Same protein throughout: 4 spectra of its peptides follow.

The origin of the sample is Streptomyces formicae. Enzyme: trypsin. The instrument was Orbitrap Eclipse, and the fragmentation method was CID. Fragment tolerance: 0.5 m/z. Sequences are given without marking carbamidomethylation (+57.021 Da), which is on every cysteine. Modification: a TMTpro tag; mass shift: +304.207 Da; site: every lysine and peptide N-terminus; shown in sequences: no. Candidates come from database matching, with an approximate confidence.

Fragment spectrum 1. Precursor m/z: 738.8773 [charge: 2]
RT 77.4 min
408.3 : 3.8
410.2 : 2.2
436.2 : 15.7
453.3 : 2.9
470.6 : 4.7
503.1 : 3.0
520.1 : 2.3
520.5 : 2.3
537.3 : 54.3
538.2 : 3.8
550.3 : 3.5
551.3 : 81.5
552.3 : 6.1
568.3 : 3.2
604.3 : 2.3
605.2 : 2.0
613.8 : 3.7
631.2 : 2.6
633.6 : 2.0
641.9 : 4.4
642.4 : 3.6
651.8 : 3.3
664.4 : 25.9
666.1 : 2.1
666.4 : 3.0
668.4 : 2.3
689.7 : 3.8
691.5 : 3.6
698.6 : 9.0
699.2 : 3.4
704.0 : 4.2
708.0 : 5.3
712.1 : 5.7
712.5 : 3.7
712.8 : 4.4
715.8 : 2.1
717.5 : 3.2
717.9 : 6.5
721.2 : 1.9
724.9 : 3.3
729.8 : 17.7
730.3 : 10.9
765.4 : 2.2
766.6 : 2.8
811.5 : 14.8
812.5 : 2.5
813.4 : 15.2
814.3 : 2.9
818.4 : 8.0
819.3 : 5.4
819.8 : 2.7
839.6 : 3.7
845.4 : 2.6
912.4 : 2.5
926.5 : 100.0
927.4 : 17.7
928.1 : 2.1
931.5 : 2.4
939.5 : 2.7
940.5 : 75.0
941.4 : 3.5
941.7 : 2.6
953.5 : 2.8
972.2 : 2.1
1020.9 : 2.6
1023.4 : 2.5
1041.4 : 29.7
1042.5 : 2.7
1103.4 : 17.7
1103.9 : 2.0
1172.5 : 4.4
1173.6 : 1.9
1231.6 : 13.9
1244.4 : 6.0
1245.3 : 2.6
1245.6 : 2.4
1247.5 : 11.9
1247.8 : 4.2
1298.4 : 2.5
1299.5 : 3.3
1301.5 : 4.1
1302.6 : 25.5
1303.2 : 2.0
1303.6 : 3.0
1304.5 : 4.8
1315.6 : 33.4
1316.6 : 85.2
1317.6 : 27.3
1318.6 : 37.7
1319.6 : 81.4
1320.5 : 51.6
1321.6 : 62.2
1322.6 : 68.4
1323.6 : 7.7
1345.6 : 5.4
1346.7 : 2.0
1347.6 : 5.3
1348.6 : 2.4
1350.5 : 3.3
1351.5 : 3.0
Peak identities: a1 = 408.3, b1 = 436.2, y4 = 537.3, y4 iso1 = 538.2, b2 = 551.3, b2 iso1 = 552.3, b3 = 664.4, precursor-H2O++ = 729.8, b4 = 811.5, b4 iso1 = 812.5, y6 = 813.4, y6 iso1 = 814.3, y7 = 926.5, y7 iso1 = 927.4, b5 = 940.5, b5 iso1 = 941.4, y8 = 1041.4, y8 iso1 = 1042.5, b6 = 1103.4, b7 = 1231.6, b8 = 1302.6
Peptide call: MDLFEYQAR (near certain, 99%)

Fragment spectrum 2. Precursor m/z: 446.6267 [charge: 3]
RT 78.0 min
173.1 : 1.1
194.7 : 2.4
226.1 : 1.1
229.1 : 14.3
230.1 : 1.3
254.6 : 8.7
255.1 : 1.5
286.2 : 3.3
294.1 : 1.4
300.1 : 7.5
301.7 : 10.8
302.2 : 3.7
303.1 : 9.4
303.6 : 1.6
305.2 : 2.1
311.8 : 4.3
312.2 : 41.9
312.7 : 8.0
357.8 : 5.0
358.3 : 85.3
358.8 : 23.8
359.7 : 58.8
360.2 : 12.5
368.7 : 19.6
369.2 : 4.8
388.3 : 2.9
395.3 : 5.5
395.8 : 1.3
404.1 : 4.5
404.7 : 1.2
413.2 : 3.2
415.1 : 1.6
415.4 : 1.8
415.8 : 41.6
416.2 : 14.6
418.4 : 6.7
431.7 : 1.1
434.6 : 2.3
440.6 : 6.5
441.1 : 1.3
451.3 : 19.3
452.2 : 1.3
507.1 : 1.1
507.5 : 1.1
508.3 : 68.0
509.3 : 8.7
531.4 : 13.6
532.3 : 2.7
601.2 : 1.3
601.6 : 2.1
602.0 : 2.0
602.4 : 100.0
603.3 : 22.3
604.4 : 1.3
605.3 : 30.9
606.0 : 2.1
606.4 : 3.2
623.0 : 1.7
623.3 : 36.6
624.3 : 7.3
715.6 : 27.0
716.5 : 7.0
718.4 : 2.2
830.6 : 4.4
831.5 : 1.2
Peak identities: y2++ = 254.6, b3++ = 301.7, y3++ = 312.2, b4++ = 358.3, y4-H2O++ = 359.7, y4++ = 368.7, y5-H2O++ = 395.3, y5++ = 404.1, b5++ = 415.8, b1 = 418.4, y1 = 451.3, y1 iso1 = 452.2, y2 = 508.3, y2 iso1 = 509.3, b2 = 531.4, b2 iso1 = 532.3, b3 = 602.4, b3 iso1 = 603.3, y3-H2O = 605.3, y3 = 623.3, y3 iso1 = 624.3, b4 = 715.6, b4 iso1 = 716.5, b5 = 830.6, b5 iso1 = 831.5
Peptide call: ILALDGK (near certain, 99%)

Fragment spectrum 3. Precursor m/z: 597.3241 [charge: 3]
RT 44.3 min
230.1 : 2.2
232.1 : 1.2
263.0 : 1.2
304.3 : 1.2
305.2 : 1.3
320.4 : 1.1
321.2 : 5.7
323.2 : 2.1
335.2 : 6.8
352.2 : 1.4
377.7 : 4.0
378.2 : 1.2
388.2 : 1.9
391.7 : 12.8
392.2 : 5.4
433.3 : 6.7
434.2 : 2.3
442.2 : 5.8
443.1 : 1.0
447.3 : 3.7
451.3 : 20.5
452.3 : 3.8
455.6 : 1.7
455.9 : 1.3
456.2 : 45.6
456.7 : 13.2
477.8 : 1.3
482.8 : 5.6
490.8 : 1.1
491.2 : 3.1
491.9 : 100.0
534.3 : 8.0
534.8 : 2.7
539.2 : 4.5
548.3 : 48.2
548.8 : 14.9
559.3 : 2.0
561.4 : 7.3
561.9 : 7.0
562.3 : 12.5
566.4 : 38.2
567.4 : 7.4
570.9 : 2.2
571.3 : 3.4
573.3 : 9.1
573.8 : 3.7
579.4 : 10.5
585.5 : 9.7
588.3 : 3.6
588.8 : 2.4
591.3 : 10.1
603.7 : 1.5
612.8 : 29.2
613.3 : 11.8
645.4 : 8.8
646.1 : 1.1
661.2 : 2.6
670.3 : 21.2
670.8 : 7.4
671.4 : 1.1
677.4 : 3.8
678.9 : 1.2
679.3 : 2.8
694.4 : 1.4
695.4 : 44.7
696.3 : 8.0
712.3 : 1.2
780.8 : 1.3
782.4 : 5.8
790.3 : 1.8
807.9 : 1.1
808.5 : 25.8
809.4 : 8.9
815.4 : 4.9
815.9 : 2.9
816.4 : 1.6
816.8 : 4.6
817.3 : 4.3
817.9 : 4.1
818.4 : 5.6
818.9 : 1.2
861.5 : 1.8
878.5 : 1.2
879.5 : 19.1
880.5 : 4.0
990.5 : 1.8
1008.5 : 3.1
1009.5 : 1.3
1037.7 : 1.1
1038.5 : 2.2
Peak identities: b4++ = 391.7, b1 = 433.3, b1 iso1 = 434.2, y1 = 451.3, y1 iso1 = 452.3, b5++ = 456.2, b6++ = 491.9, b7++ = 548.3, y2 = 566.4, y2 iso1 = 567.4, y7++ = 573.3, precursor-H2O+++ = 591.3, b8++ = 612.8, b3 = 645.4, b9++ or y9-H2O++ = 670.3, y3-H2O = 677.4, y9++ = 679.3, y3 = 695.4, y3 iso1 = 696.3, b4 = 782.4, y4 = 808.5, y4 iso1 = 809.4, y5 = 879.5, y5 iso1 = 880.5, y6 = 1008.5, y6 iso1 = 1009.5
Peptide call: QPDHEALEDK (near certain, 99%)

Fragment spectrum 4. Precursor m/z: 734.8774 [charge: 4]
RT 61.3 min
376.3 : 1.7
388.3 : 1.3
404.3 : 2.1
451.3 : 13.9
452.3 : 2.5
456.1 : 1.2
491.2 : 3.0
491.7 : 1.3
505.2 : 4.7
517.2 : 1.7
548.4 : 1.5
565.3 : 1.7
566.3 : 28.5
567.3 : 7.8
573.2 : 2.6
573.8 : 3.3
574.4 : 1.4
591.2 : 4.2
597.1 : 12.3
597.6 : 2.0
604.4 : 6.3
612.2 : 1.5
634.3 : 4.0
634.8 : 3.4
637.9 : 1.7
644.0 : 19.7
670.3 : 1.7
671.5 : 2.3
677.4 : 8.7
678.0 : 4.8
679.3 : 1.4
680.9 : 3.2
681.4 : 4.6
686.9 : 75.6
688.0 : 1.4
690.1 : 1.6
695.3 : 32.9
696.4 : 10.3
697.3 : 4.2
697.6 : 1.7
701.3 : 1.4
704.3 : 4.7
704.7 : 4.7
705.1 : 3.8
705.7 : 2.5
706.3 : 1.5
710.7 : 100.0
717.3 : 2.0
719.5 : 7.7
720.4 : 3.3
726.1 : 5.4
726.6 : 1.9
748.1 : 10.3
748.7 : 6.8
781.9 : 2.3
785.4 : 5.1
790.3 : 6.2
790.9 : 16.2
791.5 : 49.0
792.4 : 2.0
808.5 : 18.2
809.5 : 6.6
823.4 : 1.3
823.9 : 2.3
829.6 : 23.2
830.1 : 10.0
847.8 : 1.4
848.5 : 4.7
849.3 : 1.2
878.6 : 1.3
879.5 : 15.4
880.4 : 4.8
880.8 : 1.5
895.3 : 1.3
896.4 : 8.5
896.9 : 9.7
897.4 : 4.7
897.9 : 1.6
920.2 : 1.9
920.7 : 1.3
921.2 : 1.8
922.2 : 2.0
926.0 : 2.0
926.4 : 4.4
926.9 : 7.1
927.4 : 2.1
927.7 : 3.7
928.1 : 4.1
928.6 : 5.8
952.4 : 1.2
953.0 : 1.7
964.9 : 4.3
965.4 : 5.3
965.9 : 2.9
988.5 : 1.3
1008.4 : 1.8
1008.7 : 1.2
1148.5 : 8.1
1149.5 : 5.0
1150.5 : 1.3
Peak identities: b1 = 404.3, y1 = 451.3, y1 iso1 = 452.3, y2 = 566.3, y2 iso1 = 567.3, y12+++ = 597.1, b3 = 604.4, b14+++ = 644.0, y3-H2O = 677.4, b15+++ = 686.9, y3 = 695.3, y3 iso1 = 696.4, b16+++ = 710.7, b4 = 719.5, b4 iso1 = 720.4, b17+++ = 748.1, b11++ = 790.9, y4-NH3 or b18+++ = 791.5, y4 = 808.5, y4 iso1 = 809.5, b19+++ = 829.6, b12-H2O++ = 830.1, b5 = 848.5, b5 iso1 = 849.3, y5 = 879.5, y5 iso1 = 880.4, b13++ = 896.9, b8 = 1148.5, b8 iso1 = 1149.5
Peptide call: VSLDENADFRQPDHEALEDK (near certain, 99%)

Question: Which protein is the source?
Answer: Succinate--CoA ligase [ADP-forming] subunit beta (sucC, A0A291QEH8).

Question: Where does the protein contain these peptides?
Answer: MDLFEYQAR (1-9), ILALDGK (202-208), VSLDENADFRQPDHEALEDK (209-228), QPDHEALEDK (219-228).

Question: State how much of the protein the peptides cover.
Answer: The protein has 392 residues and they cover 36 of them (9%).